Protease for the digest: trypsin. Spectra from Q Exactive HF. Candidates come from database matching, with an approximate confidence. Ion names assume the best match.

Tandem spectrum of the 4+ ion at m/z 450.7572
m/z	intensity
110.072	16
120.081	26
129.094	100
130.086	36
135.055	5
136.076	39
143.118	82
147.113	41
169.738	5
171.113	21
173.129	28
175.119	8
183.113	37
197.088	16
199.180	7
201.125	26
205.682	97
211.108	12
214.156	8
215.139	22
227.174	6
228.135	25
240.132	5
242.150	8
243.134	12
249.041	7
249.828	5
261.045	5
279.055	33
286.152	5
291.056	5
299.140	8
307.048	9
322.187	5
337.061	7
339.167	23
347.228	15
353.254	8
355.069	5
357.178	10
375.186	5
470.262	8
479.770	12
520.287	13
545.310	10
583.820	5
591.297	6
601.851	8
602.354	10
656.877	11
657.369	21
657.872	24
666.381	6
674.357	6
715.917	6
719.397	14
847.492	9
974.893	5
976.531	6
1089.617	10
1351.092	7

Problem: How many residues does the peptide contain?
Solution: It has 16 residues.

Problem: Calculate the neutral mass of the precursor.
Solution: A neutral mass of 1799.000 Da follows from (m/z − 1.00728) × 4.

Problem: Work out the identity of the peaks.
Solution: y1 +K 147.113 | y3 +SI 347.228 | y5 +ED 591.297 | y6 +K 719.397 | y7 +K 847.492 | y8 +E 976.531 | y9 +L 1089.617 | y9++ 545.310 | y10++ +I 601.851 | y13+++ +EVQ 520.287 | b3 +AGI 242.150 | b5 +EV 470.262 | y1-NH3 130.086 | y8-H2O++ 479.770 | y11-H2O++ 656.877 | y11-NH3++ 657.369 | a3 214.156 | int EVQ-H2O 339.167 | int EVQ 357.178 | y10++ isotope 602.354 | y11-NH3++ isotope 657.872

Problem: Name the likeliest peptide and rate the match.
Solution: AGIEVQILEKKEDSIK, confident, 99%

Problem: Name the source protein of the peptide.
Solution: DNA-directed RNA polymerase subunit Rpo3 (rpo3, Q8U0E4), residues 2 to 17.

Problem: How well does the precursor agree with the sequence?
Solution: The mass error is -2.4 ppm, as the calculated m/z is 450.7583.

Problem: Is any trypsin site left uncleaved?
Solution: 2, on the C-terminal side of K10 and K11.